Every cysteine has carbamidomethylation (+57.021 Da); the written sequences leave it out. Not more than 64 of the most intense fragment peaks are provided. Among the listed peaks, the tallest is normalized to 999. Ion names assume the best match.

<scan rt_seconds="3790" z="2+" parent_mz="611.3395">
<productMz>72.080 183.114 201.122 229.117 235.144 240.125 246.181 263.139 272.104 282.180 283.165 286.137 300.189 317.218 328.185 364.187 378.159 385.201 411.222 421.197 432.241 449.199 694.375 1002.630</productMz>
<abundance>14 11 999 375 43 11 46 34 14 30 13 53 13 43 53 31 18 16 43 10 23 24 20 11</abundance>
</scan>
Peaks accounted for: 246.181 -> y2 +VK | 317.218 -> y3 +A | 432.241 -> y4 +D | 694.375 -> y6 +YV | 229.117 -> b2 +DL | 328.185 -> b3 +V | 411.222 -> b4-H2O | 201.122 -> a2 | 300.189 -> a3 | 235.144 -> int VY-CO | 263.139 -> int VY | 286.137 -> int VDA | 364.187 -> int TVY | 449.199 -> int YVDA | 72.080 -> V immonium
Rank 1: DLVTVYVDAVK
How sure: 99%
Competing matches: none
Theoretical neutral mass: 1220.6653 Da
Precursor mass error: -0.7 ppm
Protein match: Apolipoprotein A-I (APOA1, A0ABI7YH13)
Location: 86-96
Taxon: Felis catus
Order not shown by the fragments: D1-L2, T4-V5, Y6-V7, V10-K11

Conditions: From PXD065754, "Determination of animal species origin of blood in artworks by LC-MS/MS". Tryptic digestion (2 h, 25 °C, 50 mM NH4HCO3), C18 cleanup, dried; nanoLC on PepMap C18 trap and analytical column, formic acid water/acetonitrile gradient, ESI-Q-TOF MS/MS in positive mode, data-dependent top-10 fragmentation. Sample conditions: extract: tryptic peptide digest. Digestion of the proteins employed trypsin. Recorded on timsTOF HT.